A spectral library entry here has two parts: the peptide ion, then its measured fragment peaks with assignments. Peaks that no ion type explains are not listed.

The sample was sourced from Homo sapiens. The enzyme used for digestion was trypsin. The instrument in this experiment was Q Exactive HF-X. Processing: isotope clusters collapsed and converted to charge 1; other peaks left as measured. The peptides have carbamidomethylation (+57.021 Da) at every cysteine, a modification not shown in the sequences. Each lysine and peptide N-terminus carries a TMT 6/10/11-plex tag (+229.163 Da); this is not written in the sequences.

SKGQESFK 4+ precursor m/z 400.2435
101.071=8% [immonium Q]
102.055=14% [immonium E]
120.081=100% [immonium F]
230.171=36% [intact tag]
262.177=3% [y2++]
317.203=3% [b1]
359.250=2% [y1-NH3]
376.277=91% [y1]
523.346=42% [y2]
610.378=11% [y3]
646.467=19% [a2]
674.462=26% [b2]
703.488=15% [a3]
731.483=50% [b3]
831.547=58% [a4]
842.516=2% [b4-NH3]
859.542=71% [b4]
960.590=41% [a5]
971.558=6% [b5-NH3]
988.585=43% [b5]
1047.623=12% [a6]
1057.606=12% [b6-H2O]
1075.618=8% [b6]
Probability: 99%

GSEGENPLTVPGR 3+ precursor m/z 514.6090
102.055=31% [immonium E]
112.087=7% [immonium R-NH3]
158.093=16% [y1-NH3]
175.120=61% [y1]
230.171=100% [intact tag]
312.168=38% [y3-NH3]
329.194=52% [y3]
374.225=12% [b2]
428.263=18% [y4]
475.273=7% [a3]
503.268=23% [b3]
529.311=79% [y5]
560.290=29% [b4]
642.397=21% [y6]
661.338=22% [a5]
689.333=46% [b5]
739.449=17% [y7]
775.380=12% [a6]
803.376=52% [b6]
Probability: 98%

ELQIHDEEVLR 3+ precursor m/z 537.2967
101.071=9% [immonium Q]
102.055=7% [immonium E]
110.072=100% [immonium H]
112.087=4% [immonium R-NH3]
158.093=7% [y1-NH3]
175.119=36% [y1]
217.083=3% [DE-CO internal]
230.171=38% [intact tag]
245.078=9% [DE internal]
251.153=3% [IH internal]
253.094=11% [HD internal]
259.093=4% [EE internal]
271.177=9% [y2-NH3]
288.204=4% [y2]
331.219=8% [a1]
358.162=4% [EEV internal]
359.214=31% [b1]
374.121=12% [DEE internal]
387.272=9% [y3]
444.303=8% [a2]
449.226=6% [y7++]
472.298=44% [b2]
473.189=3% [DEEV internal]
483.268=4% [b6++]
511.179=4% [HDEE internal]
516.316=10% [y4]
572.362=15% [a3]
600.357=83% [b3]
627.347=4% [y5-H2O]
645.358=24% [y5]
685.448=7% [a4]
713.442=19% [b4]
760.386=18% [y6]
897.445=7% [y7]
Probability: 99%

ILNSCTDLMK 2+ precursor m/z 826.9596
133.043=3% [immonium C(cam)]
230.171=100% [intact tag]
315.260=24% [a1]
343.255=30% [b1]
376.277=31% [y1]
456.340=12% [b2]
507.318=9% [y2]
570.383=9% [b3]
620.402=18% [y3]
657.415=4% [b4]
735.430=4% [y4]
836.478=3% [y5]
996.509=3% [y6]
1015.514=6% [b7-H2O]
1033.522=16% [b7]
1083.540=5% [y7]
1146.606=4% [b8]
1197.585=5% [y8]
1277.644=3% [b9]
1310.668=6% [y9]
1652.918=33% [prec]
Probability: 99%